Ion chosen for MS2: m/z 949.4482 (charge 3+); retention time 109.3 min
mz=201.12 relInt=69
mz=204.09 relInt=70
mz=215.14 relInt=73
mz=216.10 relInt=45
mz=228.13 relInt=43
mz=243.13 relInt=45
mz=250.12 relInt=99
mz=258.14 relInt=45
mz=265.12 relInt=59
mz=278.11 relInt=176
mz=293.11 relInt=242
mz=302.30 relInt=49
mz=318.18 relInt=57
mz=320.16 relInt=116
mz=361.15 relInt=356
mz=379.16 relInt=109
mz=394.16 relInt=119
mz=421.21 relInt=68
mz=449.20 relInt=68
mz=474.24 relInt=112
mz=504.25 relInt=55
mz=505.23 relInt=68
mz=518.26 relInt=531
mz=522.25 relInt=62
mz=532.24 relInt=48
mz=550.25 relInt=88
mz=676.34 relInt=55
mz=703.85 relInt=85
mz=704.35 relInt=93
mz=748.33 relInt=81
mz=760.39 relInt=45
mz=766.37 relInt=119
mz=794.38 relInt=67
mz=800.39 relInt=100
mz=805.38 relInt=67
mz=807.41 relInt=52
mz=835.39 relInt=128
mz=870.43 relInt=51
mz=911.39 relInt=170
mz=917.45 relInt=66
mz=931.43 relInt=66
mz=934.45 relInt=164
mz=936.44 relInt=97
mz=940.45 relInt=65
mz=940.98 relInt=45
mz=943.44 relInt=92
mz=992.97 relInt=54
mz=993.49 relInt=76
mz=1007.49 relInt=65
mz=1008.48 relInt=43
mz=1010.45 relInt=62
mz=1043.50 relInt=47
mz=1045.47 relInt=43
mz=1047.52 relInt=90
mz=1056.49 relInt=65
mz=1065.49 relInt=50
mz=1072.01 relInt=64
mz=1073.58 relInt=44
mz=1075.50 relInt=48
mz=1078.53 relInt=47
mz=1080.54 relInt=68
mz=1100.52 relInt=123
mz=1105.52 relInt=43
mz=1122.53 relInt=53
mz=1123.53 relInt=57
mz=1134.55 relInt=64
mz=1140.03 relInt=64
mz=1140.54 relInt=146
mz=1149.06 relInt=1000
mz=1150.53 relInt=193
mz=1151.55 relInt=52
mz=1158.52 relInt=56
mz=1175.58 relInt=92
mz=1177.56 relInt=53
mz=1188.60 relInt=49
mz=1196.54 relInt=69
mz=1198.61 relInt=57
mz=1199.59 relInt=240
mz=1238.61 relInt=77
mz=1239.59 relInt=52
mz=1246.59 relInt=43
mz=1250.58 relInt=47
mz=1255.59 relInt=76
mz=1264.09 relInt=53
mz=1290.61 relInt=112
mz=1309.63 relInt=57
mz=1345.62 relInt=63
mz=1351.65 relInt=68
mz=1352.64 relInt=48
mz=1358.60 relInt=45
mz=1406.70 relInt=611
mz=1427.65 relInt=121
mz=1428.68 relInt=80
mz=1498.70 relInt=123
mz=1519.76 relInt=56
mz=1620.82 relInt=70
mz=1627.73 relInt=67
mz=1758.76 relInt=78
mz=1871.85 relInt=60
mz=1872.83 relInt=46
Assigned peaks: y5+ 676.34, y6+ +E 805.38, y8+ +LE 1047.52, y9+ +Q 1175.58, y10+ +D 1290.61, y11+ +H 1427.65, y12+ +A 1498.70, y13+ +E 1627.73, y14+ +M 1758.76, y15+ +L 1871.85, y15++ 936.44, y16++ +I 992.97, y17++ +T 1043.50, y18++ +G 1072.01, y19++ +G 1100.52, y20++ +P 1149.06, y21++ +T 1199.59, y22++ +E 1264.09, y23++ +Y 1345.62, b3+ +GVY 320.16, b4+ +E 449.20, b5+ +T 550.25, y20-H2O++ 1140.03, y20-NH3++ 1140.54, y22-NH3++ 1255.59, b5-H2O+ 532.24, a4+ 421.21, a5+ 522.25, precursor-H2O+++ 943.44, internal-GGT 216.10, internal-YET 394.16
ID: GVYETPGGTILMEAHDQLEELC(+57.02)LDR 99%
Calculated mass: 2845.3262 Da | Error: -1.2 ppm | Intensity explained: 36% | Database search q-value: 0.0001 | Observed mass: 2845.323 Da | Order not fixed by the main ion series: G1-V2, L18-E19, L21-R25

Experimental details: Digestion was done with trypsin.